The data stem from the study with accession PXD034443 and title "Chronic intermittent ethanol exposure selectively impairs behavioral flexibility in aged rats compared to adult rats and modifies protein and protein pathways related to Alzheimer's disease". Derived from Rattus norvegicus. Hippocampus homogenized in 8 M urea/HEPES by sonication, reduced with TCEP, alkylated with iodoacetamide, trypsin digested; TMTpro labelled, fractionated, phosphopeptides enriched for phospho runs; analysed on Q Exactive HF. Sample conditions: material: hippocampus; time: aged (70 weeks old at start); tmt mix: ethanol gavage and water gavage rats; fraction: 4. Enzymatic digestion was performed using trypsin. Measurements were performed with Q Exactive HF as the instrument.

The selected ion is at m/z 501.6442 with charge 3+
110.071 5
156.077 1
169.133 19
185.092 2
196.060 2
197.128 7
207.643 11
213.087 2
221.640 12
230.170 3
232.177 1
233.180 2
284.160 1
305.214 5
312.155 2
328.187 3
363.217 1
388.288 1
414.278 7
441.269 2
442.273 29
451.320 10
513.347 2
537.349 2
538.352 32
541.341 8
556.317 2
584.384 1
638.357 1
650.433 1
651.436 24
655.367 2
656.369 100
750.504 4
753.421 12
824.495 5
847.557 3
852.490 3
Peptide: [+304.2071]-HVDPVISK[+304.2071]
Match confidence: 99%
Could also be: n/a
Modifications: a TMTpro tag on the N-terminus and a TMTpro tag on K8 | Formula: C56[13C]14H117N13[15N]4O18 | Theoretical neutral mass: 1501.9114 Da | Error: -0.4 ppm | Intensity explained: 89% | Cleavages seen: 7 of 7
Peak labels:
110.071 imm H
169.133 int. PV-CO
185.092 int. DP-CO
197.128 int. PV
213.087 int. DP
221.640 b1 2+
305.214 cleaved tag
312.155 int. VDP
414.278 a1
442.273 b1
451.320 y1
513.347 a2
538.352 y2
541.341 b2
638.357 b3-H2O
651.436 y3
656.369 b3
750.504 y4
753.421 b4
824.495 a5
847.557 y5
852.490 b5